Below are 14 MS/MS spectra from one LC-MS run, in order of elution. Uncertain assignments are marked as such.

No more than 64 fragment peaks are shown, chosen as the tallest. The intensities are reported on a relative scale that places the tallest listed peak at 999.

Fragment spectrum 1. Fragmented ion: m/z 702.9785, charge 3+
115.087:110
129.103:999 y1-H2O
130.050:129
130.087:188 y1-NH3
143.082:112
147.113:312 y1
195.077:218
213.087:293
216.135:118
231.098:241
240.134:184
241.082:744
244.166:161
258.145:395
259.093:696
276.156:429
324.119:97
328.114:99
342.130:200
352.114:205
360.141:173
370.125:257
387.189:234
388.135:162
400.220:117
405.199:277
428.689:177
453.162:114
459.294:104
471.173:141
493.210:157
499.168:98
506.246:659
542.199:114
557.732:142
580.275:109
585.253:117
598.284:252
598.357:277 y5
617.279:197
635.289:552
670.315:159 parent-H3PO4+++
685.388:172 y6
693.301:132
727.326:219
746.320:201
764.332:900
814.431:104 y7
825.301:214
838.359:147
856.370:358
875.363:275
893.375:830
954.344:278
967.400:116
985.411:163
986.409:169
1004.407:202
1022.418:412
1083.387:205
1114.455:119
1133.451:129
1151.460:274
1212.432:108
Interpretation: T[Phospho]PSPKEEDEEAESPPEKK [low, 40%]; alternatively TPS[Phospho]PKEEDEEAESPPEKK [very low, 15%]

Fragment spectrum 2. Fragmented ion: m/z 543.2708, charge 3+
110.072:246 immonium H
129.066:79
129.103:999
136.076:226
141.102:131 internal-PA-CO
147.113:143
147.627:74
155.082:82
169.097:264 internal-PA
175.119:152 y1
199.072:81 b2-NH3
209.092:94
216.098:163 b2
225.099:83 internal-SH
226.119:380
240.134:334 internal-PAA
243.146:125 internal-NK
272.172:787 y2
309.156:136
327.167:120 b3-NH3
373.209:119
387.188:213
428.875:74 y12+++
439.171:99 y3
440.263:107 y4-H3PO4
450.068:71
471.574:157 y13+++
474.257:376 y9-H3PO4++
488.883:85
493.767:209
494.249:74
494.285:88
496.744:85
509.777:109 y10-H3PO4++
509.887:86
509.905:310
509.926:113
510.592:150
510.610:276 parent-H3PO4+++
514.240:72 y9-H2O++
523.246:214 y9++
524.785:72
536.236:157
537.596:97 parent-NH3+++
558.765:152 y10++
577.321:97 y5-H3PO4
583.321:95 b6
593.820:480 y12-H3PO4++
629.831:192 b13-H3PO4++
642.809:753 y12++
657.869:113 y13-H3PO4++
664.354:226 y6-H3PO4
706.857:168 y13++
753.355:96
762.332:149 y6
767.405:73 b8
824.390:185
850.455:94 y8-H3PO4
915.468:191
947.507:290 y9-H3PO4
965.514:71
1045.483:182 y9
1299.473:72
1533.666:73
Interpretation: TNKPAAPSVSHVS[Phospho]PR [very high, 99%]

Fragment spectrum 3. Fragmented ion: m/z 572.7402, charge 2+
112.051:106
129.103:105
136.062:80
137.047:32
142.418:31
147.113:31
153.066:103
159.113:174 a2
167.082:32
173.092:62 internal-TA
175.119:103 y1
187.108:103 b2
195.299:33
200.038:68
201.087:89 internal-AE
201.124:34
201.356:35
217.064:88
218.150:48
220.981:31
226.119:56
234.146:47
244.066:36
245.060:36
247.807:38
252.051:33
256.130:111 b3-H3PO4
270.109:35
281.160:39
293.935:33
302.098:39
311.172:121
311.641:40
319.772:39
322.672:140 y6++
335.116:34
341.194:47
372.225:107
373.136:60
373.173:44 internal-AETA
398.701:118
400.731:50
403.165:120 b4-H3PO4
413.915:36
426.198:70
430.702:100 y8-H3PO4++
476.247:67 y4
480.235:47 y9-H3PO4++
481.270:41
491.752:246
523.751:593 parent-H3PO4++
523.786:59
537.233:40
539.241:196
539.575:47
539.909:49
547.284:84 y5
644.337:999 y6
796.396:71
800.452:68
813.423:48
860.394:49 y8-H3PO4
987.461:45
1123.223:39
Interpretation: SVS[Phospho]M[Oxidation]PAETAR [very high, 99%]

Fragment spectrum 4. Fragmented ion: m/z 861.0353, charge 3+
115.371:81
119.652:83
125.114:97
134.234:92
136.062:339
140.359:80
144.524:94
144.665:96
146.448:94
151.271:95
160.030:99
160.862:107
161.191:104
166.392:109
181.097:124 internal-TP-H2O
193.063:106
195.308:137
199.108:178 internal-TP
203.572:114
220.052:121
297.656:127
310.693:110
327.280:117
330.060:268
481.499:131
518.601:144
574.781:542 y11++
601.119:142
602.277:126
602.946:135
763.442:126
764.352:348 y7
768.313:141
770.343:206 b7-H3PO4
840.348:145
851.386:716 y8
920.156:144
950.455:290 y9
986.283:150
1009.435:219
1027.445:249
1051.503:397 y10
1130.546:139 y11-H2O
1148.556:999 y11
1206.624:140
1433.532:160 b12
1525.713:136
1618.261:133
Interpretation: EQGTES[Phospho]RSS[Phospho]TPLPTVSSSAENTR [very low, 15%]; alternatively EQGTES[Phospho]RSST[Phospho]PLPTVSSSAENTR [very low, 10%]; alternatively EQGT[Phospho]ESRSS[Phospho]TPLPTVSSSAENTR [very low, 10%]; alternatively EQGT[Phospho]ESRSST[Phospho]PLPTVSSSAENTR [very low, 10%]

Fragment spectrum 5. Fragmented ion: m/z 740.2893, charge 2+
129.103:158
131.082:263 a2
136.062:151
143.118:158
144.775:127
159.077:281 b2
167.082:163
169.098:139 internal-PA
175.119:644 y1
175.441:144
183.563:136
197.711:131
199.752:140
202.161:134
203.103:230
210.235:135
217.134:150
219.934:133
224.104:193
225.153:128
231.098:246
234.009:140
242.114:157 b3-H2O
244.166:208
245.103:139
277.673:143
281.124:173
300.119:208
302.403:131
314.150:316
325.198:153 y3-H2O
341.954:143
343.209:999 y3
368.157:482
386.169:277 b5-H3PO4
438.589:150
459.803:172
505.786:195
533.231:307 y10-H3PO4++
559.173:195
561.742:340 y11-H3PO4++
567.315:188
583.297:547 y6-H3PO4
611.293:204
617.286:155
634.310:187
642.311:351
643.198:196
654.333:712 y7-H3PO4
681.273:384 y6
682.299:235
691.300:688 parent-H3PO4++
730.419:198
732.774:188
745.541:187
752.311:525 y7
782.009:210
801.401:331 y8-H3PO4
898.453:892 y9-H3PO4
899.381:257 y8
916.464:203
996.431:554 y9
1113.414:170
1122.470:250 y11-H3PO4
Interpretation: TGTGS[Phospho]PFAGNS[Phospho]PAR [very high, 98%]

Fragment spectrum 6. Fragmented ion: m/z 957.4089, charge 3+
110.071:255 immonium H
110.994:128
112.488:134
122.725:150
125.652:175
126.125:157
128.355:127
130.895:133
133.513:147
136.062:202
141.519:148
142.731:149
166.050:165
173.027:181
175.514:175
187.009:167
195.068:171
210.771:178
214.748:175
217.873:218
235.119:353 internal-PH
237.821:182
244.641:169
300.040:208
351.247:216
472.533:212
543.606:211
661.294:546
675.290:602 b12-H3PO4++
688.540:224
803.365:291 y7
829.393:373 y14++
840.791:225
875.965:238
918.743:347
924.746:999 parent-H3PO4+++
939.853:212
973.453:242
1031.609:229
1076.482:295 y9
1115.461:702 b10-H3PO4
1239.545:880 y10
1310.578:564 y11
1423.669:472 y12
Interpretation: ET[Phospho]ETQDRGSEPHLAYC[Carbamidomethyl]LQQEGDRA [low, 50%]; alternatively ETET[Phospho]QDRGSEPHLAYC[Carbamidomethyl]LQQEGDRA [very low, 30%]; alternatively ETETQDRGS[Phospho]EPHLAYC[Carbamidomethyl]LQQEGDRA [very low, 10%]

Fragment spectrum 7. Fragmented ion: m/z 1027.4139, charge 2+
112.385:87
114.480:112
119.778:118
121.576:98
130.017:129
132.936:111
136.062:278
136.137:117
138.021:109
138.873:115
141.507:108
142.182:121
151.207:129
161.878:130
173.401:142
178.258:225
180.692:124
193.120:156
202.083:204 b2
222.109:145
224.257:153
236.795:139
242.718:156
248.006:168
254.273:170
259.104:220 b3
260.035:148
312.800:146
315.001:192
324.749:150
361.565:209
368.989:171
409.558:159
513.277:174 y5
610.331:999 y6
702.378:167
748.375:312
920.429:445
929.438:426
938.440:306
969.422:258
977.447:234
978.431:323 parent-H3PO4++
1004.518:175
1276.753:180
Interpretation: NSGLGSPS[Phospho]HLC[Carbamidomethyl]SS[Phospho]PPGPSR [very low, 30%]; alternatively NSGLGS[Phospho]PSHLC[Carbamidomethyl]SS[Phospho]PPGPSR [very low, 15%]; alternatively NSGLGSPSHLC[Carbamidomethyl]S[Phospho]S[Phospho]PPGPSR [very low, 5%]

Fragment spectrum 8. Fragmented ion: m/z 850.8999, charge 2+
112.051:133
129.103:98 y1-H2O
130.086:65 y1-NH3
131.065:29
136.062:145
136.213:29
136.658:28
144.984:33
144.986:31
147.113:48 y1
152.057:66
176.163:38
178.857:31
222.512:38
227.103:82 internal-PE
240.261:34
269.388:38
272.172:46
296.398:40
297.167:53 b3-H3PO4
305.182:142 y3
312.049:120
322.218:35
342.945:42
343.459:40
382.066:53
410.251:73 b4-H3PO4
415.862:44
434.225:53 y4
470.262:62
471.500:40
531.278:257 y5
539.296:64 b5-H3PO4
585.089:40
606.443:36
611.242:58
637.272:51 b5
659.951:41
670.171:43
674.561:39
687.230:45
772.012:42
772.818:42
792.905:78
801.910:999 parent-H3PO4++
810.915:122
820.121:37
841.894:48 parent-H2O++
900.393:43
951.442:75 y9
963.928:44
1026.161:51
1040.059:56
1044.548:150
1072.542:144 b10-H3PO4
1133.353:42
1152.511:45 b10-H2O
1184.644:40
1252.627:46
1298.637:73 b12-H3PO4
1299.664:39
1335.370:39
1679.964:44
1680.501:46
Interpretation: RAS[Phospho]LEIGESFPEGTK [very high, 99%]

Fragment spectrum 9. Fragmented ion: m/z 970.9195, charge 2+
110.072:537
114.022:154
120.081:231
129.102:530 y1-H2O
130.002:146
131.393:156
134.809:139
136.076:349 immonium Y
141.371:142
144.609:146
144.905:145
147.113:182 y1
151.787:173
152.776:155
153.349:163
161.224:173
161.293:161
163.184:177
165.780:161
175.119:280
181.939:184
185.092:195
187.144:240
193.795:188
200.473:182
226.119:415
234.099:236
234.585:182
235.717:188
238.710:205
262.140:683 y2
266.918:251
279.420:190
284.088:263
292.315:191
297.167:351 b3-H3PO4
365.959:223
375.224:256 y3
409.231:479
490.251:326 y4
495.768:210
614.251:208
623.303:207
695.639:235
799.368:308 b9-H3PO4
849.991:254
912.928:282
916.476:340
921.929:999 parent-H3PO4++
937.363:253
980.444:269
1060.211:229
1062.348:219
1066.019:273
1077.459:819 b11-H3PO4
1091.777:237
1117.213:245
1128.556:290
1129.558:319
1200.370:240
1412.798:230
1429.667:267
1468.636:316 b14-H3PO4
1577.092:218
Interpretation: RAS[Phospho]GSGVSDYDYLDLDK [low, 50%]; alternatively RASGSGVS[Phospho]DYDYLDLDK [very low, 30%]; alternatively RASGS[Phospho]GVSDYDYLDLDK [very low, 10%]

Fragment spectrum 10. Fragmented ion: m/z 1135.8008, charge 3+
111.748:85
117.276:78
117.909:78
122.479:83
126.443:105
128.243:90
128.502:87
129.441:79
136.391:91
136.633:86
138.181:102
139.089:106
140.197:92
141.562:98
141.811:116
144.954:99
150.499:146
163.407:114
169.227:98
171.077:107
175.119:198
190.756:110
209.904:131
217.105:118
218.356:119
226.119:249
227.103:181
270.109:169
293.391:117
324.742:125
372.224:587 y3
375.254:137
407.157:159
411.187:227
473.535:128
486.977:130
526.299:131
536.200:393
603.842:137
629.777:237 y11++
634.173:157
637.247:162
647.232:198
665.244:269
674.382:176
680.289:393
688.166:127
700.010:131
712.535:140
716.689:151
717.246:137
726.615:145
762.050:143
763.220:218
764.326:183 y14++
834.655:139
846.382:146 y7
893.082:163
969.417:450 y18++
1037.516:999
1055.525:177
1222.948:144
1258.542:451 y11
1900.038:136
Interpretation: WEELS[Phospho]TSGSQPDAPPDTPGDPEEGEDTEPQK [very low, 25%]; alternatively WEELSTSGS[Phospho]QPDAPPDTPGDPEEGEDTEPQK [very low, 15%]; alternatively WEELSTS[Phospho]GSQPDAPPDTPGDPEEGEDTEPQK [very low, 15%]; alternatively WEELST[Phospho]SGSQPDAPPDTPGDPEEGEDTEPQK [very low, 10%]

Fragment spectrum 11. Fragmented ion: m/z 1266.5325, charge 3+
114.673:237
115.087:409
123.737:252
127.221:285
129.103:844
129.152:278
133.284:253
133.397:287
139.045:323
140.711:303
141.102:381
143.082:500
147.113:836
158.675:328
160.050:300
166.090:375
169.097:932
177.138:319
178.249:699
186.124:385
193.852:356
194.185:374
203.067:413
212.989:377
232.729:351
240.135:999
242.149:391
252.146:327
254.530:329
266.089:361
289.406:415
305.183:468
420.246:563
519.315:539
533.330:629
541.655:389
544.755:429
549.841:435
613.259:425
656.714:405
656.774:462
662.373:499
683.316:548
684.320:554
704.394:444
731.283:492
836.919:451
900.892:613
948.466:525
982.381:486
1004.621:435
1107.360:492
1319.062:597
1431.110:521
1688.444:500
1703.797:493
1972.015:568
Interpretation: unknown

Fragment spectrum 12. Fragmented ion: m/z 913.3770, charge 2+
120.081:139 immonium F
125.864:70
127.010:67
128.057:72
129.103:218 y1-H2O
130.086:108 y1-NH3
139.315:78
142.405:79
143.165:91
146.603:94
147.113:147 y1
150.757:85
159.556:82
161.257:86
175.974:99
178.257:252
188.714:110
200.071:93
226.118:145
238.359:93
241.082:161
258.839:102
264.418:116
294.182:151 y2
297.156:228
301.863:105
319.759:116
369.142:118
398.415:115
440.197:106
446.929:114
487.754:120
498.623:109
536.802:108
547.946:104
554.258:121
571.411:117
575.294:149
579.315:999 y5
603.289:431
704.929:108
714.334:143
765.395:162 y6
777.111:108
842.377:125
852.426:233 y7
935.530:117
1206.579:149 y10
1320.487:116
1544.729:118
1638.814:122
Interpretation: LATS[Phospho]S[Phospho]PEQSWPSTFK [moderate, 65%]; alternatively LAT[Phospho]SS[Phospho]PEQSWPSTFK [very low, 20%]; alternatively LAT[Phospho]S[Phospho]SPEQSWPSTFK [very low, 5%]

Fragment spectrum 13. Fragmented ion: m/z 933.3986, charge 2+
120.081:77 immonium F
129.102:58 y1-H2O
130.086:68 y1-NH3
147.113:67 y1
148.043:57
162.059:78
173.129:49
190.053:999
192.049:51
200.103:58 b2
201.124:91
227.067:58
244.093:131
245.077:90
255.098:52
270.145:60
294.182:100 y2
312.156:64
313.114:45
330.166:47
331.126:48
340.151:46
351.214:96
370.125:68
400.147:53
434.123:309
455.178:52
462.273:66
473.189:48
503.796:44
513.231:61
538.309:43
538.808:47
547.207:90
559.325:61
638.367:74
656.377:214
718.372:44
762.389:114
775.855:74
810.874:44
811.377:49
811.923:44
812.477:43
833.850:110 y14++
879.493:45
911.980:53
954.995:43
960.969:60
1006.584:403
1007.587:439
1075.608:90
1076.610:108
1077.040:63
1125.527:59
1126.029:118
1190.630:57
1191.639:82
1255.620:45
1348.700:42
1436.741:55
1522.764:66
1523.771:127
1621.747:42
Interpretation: AQPSSSEDELDS[Phospho]VFFK [low, 40%]; alternatively AQPSSS[Phospho]EDELDSVFFK [very low, 10%]; alternatively AQPS[Phospho]SSEDELDSVFFK [very low, 5%]

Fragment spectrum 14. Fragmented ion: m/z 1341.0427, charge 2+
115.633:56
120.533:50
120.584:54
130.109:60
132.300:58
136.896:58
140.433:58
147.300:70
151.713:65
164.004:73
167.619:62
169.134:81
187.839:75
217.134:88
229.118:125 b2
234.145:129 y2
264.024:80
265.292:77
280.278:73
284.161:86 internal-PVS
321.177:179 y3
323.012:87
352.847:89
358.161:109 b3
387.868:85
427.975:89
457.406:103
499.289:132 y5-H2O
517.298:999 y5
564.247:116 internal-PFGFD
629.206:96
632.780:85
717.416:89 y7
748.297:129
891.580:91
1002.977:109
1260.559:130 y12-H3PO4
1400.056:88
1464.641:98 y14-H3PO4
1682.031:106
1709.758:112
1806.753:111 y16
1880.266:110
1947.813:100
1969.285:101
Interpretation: VEEEDTGDPFGFDS[Phospho]DDESLPVSSK [high, 85%]

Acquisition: Species of origin: Mus musculus. Sample details: material: cerebellar neural progenitor cells (primary culture); extract: phosphopeptides. Proteolysis was carried out with trypsin. Instrument used: LTQ Orbitrap Elite.